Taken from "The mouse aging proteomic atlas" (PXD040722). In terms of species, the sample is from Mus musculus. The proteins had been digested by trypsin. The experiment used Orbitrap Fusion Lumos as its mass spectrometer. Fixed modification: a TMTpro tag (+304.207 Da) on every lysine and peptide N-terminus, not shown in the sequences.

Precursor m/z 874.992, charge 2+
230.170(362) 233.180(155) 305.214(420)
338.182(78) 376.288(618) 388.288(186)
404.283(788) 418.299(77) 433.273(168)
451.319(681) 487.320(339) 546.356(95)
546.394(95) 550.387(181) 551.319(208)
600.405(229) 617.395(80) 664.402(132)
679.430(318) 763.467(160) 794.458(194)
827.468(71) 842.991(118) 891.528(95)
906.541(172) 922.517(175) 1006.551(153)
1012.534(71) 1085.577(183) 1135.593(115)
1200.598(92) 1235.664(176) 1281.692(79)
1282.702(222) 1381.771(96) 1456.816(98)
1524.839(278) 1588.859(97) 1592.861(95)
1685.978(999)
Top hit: VM(ox)IYQDEVK
Match probability: 99%
Mods: oxidation on M2; Molecular formula: C66[13C]14H131N13[15N]4O23S; Calculated monoisotopic mass: 1747.9676 Da; Intensity explained: 59%; Bonds covered: 8 of 8; From protein: Caveolae-associated protein 1 (Cavin1, O54724); Protein's organism: Mus musculus
Ions assigned:
230.170(362)[unknown] 233.180(155)[unknown] 305.214(420)[cleaved tag]
338.182(78)[unknown] 376.288(618)[a1+] 388.288(186)[unknown]
404.283(788)[b1+] 418.299(77)[unknown] 433.273(168)[unknown]
451.319(681)[y1+] 487.320(339)[b2-CH4SO+] 546.356(95)[unknown]
546.394(95)[unknown] 550.387(181)[y2+] 551.319(208)[b2+]
600.405(229)[b3-CH4SO+] 617.395(80)[unknown] 664.402(132)[b3+]
679.430(318)[y3+] 763.467(160)[b4-CH4SO+] 794.458(194)[y4+]
827.468(71)[b4+] 842.991(118)[parent-CH4SO++] 891.528(95)[b5-CH4SO+]
906.541(172)[unknown] 922.517(175)[y5+] 1006.551(153)[b6-CH4SO+]
1012.534(71)[unknown] 1085.577(183)[y6+] 1135.593(115)[b7-CH4SO+]
1200.598(92)[unknown] 1235.664(176)[unknown] 1281.692(79)[y8-CH4SO+]
1282.702(222)[unknown] 1381.771(96)[unknown] 1456.816(98)[unknown]
1524.839(278)[unknown] 1588.859(97)[unknown] 1592.861(95)[unknown]
1685.978(999)[unknown]